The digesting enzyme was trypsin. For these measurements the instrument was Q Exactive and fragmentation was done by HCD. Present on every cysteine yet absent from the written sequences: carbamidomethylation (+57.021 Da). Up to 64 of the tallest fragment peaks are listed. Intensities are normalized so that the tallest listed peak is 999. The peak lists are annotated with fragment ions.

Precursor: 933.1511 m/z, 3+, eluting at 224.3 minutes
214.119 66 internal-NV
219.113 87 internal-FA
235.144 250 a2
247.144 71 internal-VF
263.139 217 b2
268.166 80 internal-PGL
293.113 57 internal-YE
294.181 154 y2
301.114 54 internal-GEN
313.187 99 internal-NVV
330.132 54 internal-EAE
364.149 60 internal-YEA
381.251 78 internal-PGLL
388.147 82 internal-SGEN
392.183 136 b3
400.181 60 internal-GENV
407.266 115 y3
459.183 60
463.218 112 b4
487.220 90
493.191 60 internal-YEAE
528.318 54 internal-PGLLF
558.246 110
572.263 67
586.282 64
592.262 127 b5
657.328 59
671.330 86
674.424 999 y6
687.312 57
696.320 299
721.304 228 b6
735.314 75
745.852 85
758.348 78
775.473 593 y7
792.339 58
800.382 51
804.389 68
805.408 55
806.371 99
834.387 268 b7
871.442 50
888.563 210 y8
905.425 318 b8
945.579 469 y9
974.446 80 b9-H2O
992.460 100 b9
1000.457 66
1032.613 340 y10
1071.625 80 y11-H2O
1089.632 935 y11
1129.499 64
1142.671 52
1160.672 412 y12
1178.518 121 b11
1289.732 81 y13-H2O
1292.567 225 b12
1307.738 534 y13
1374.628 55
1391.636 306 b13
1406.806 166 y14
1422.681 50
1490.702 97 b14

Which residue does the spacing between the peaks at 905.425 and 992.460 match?
Observed 87.035, residue mass 87.032, matched to serine (S).

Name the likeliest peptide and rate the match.
VYEAEELASGENVVFAGSGITPGLLFK
Match confidence: high

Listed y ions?
y2, y3, y6, y7, y8, y9, y10, y11, y12, y13 and y14.

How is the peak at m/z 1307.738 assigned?
Peak m/z 1307.738 -> y13: the last 13 residues (FAGSGITPGLLFK), charge 1+.